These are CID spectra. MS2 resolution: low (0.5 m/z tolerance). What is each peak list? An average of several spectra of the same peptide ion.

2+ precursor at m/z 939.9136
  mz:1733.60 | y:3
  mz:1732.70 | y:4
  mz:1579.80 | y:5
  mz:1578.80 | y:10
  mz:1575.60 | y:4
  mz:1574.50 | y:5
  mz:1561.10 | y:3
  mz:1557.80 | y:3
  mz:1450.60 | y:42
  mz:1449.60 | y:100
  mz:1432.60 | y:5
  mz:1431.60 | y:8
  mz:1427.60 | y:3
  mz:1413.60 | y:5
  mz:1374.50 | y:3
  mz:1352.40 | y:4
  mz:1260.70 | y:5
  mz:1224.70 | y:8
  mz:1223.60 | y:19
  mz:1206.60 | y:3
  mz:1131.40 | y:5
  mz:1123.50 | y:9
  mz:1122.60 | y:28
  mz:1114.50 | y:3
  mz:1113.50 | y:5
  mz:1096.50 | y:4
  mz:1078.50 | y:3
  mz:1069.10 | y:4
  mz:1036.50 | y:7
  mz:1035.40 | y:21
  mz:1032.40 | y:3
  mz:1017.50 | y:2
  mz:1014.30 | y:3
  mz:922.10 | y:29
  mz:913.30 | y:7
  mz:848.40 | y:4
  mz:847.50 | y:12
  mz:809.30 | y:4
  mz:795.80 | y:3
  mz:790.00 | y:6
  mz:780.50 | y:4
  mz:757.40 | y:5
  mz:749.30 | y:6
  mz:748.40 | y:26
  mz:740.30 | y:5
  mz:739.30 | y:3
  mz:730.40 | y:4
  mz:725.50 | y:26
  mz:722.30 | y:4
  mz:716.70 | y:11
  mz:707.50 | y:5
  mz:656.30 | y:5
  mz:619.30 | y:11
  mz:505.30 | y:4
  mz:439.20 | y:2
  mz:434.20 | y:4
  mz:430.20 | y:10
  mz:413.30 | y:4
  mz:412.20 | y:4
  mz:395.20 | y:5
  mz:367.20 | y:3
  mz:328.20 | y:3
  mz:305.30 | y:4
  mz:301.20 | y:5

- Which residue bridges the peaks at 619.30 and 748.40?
  Measured gap 129.10 versus residue mass 129.04: a match to glutamate (E).

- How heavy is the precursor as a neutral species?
  In daltons, 1877.813, from (m/z − 1.00728) × 2.

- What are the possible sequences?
  NGEEPETSTSVENAESAK
Est. probability: 99%

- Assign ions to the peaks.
  1449.60 = y14; 1450.60 = y14 13C; 1122.60 = y11; 725.50 = y14(2+); 748.40 = y7; 1035.40 = y10; 1223.60 = y12; 847.50 = y8; 619.30 = y6; 1578.80 = y15; 430.20 = b4; 1123.50 = y11 13C; 1224.70 = y12 13C; 1431.60 = y14-H2O; 1036.50 = y10 13C; 790.00 = y15(2+); 749.30 = y7 13C; 1131.40 = b11; 1579.80 = y15 13C; 740.30 = b7-NH3; 1260.70 = b12; 757.40 = b7; 301.20 = b3; 656.30 = b6; 1113.50 = b11-H2O; 434.20 = y4; 730.40 = y7-H2O; 412.20 = b4-H2O; 305.30 = y3; 505.30 = y5; 848.40 = y8 13C; 1732.70 = b17; 739.30 = b7-H2O; 1374.50 = b13; 1733.60 = b17 13C; 1206.60 = y12-NH3; 1427.60 = b14-H2O; 1032.40 = b10; 1017.50 = y10-H2O

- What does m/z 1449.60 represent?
  m/z 1449.60 is assigned as y14, that is, the last 14 residues (PETSTSVENAESAK), charge 1+.

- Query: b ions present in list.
  b3, b4, b6, b7, b10, b11, b12, b13 and b17.

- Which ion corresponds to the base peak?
  At m/z 1449.60: y14, corresponding to the last 14 residues (PETSTSVENAESAK), charge 1+.